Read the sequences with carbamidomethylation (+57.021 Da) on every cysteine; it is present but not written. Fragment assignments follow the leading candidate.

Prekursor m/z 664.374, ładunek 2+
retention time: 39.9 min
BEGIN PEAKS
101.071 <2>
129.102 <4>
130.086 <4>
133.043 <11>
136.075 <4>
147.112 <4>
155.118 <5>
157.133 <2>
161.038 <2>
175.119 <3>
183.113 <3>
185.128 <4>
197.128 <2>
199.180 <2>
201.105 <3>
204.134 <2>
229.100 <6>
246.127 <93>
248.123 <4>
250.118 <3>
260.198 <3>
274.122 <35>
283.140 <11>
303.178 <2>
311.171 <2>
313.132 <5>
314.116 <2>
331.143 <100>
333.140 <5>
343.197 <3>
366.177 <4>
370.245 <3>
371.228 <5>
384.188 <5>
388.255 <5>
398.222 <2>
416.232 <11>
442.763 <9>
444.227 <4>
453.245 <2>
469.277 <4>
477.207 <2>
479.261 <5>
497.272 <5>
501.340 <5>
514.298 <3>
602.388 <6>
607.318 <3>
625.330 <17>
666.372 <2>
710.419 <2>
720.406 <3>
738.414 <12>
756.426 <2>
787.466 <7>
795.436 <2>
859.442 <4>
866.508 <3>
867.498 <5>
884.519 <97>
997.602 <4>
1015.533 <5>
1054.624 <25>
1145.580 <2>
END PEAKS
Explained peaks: 147.112 y1, 260.198 y2, 388.255 y3, 501.340 y4, 602.388 y5, 787.466 y7, 884.519 y8, 442.763 y8++, 997.602 y9, 1054.624 y10, 274.122 b2, 331.143 b3, 444.227 b4, 129.102 y1-H2O, 130.086 y1-NH3, 370.245 y3-H2O, 371.228 y3-NH3, 866.508 y8-H2O, 867.498 y8-NH3, 313.132 b3-H2O, 133.043 a1, 246.127 a2, 416.232 a4, 283.140 int. PGQ, 343.197 int. QTL, 384.188 int. PGQT, 497.272 int. PGQTL, 625.330 int. PGQTLQ, 101.071 imm. Q
Leading candidate: CIGLPGQTLQIK
Reliability: 99%
Next best: none
Mods: only the fixed ones; Chemical formula: C58H102N16O17S; Calculated monoisotopic mass: 1326.7330 Da; Bond coverage: 9 of 11; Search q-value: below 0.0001; Observed mass: 1326.733 Da; Order not fixed by the main ion series: C1-I2, G6-Q7

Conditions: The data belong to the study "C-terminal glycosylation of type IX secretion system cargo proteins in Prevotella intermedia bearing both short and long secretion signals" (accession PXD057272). The material is from Prevotella intermedia ATCC 25611 = DSM 20706. Recorded for this sample: strain: ATCC 25611; medium: brain-heart infusion and tryptic soy broth with hemin, vitamin K and cysteine; time: 24 h growth. The peptides come from proteins digested with trypsin. Source instrument: Orbitrap Fusion Lumos.